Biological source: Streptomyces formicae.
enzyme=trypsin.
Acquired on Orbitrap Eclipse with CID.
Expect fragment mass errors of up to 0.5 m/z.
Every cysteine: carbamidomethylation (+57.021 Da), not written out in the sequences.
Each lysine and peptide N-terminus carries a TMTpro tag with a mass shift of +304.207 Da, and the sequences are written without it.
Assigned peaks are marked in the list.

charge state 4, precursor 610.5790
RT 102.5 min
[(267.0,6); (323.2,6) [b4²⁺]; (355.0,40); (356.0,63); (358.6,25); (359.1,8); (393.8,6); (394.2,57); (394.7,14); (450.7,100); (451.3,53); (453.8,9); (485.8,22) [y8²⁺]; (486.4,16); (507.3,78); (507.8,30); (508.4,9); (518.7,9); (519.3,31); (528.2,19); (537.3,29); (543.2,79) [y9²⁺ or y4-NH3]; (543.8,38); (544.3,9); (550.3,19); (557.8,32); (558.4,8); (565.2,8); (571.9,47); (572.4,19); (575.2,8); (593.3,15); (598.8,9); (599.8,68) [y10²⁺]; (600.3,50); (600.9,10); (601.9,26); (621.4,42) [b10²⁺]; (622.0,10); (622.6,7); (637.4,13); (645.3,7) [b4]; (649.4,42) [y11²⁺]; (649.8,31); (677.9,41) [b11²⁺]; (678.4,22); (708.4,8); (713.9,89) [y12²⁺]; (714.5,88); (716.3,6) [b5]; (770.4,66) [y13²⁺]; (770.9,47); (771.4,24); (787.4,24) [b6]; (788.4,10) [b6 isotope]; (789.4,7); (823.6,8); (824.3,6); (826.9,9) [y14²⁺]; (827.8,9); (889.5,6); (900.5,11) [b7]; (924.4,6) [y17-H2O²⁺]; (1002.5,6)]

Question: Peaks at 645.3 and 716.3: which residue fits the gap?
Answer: The residue matching the gap of 71.0 is alanine (A), residue mass 71.0.

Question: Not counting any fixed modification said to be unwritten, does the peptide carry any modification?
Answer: No reportable modification.

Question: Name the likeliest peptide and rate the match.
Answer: GDPAAALLEVLDPAQNHTFR - secure

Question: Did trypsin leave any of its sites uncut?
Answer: It has none.

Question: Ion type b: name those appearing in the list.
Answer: b4, b5, b6, b7, b10 and b11.

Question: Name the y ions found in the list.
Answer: y8, y10, y11, y12, y13 and y14.